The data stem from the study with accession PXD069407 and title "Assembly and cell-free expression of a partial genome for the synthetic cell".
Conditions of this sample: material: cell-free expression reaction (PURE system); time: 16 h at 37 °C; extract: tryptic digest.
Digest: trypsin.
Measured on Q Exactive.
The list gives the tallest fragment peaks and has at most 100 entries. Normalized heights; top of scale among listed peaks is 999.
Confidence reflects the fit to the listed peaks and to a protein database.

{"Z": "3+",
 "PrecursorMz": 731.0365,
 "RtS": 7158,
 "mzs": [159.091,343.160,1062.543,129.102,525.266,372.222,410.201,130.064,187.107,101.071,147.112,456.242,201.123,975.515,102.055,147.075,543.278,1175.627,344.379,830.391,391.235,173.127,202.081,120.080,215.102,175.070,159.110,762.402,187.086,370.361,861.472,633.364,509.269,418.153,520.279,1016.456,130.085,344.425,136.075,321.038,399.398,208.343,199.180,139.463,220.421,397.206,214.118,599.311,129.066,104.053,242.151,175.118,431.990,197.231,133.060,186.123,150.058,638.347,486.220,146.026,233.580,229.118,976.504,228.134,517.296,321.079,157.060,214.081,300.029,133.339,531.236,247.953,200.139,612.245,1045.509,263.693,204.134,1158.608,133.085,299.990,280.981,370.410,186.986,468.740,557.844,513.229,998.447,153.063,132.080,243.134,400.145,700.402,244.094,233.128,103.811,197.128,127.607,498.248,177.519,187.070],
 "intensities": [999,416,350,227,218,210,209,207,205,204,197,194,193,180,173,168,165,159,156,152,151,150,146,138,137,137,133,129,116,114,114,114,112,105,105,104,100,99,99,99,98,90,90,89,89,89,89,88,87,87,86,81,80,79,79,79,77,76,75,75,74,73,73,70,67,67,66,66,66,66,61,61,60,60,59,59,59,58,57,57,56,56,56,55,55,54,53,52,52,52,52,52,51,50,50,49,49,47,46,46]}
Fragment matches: no ion series assigned
Possible identities: unidentified